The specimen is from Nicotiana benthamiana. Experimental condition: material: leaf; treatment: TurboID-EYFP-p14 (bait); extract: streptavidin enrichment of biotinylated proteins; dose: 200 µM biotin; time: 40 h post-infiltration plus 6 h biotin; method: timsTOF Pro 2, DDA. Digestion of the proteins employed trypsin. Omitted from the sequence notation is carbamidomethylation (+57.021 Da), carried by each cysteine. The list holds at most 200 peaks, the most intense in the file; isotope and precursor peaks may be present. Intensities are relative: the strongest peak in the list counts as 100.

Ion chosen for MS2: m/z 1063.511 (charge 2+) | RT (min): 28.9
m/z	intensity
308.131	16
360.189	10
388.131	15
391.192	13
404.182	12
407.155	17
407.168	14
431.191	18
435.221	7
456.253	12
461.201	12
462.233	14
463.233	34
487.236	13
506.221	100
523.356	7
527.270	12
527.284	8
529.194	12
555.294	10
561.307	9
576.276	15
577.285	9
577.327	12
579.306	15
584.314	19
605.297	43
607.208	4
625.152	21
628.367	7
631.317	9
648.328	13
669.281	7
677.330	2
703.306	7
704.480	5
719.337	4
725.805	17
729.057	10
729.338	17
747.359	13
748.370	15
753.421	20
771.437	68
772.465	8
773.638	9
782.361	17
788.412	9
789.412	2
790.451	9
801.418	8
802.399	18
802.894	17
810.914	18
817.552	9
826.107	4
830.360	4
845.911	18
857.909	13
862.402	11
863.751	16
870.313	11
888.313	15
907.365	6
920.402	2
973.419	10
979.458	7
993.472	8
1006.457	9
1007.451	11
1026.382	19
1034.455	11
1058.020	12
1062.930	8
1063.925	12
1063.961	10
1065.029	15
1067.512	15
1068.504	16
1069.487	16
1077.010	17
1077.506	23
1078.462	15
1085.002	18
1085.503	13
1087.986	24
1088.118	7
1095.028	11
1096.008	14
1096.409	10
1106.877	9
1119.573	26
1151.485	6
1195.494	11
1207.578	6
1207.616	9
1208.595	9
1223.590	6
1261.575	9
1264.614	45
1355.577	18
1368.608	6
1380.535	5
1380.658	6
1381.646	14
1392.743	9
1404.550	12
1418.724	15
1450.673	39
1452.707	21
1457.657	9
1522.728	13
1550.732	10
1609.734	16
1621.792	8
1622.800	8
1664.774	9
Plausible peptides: {"DGYAVVAADGPGEYSVIAESR": "90%"}
Matched intensity: 19%
Source protein: Molybdopterin biosynthesis protein CNX1 (LOC104217267, A0A1U7VCJ1)
Residues: 64-84
Residues whose order the peaks leave open: D1-A4, P11-I17, E19-R21
Fragment annotation:
b5: 506.221
y12: 1264.614
b6: 605.297
y14: 1450.673
b4: 407.155
y4: 462.233
y3: 391.192
b8: 747.359
b9: 862.402
b17: 1664.774
y11: 1207.578